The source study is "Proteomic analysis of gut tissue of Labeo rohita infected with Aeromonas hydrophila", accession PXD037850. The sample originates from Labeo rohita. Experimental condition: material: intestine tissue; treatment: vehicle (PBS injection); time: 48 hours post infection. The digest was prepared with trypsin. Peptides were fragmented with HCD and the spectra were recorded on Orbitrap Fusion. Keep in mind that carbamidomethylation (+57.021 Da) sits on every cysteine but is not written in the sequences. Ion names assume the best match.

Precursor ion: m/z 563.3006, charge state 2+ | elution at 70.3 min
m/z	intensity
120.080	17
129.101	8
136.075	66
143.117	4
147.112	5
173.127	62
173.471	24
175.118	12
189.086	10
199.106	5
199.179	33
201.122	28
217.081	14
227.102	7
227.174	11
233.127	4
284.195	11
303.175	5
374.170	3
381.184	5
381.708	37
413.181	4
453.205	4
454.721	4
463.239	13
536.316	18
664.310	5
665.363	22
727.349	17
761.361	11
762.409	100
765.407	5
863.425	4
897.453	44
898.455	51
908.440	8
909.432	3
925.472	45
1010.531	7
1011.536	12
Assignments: 175.118 = y(1) +R, 536.316 = y(4) +FLT, 665.363 = y(5) +E, 762.409 = y(6) +P, 381.708 = y(6)++, 925.472 = y(7) +Y, 463.239 = y(7)++, 201.122 = b(2) +SI, 908.440 = y(7)-NH3, 454.721 = y(7)-NH3++, 173.127 = a(2), 199.106 = int(PE-CO), 227.102 = int(PE), 374.170 = int(PEF), 120.080 = immonium F, 136.075 = immonium Y
Top hit: SIYPEFLTR, 99%
Mods: none
Formula: C53H80N12O15
Calculated mass: 1124.5866 Da
Error: +0.0 ppm
Explained intensity: 60%
Bond coverage: 5 of 8
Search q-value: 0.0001
Measured neutral mass: 1124.587 Da
Residues the ladder does not order: S1-I2, F6-T8
Further peaks fit a co-eluting peptide: ILGLYNFQR/2 at m/z 562.32, with 227.174 = b(2), 284.195 = b(3), 303.175 = y(2), 727.349 = y(5), 897.453 = y(7), 1010.531 = y(8)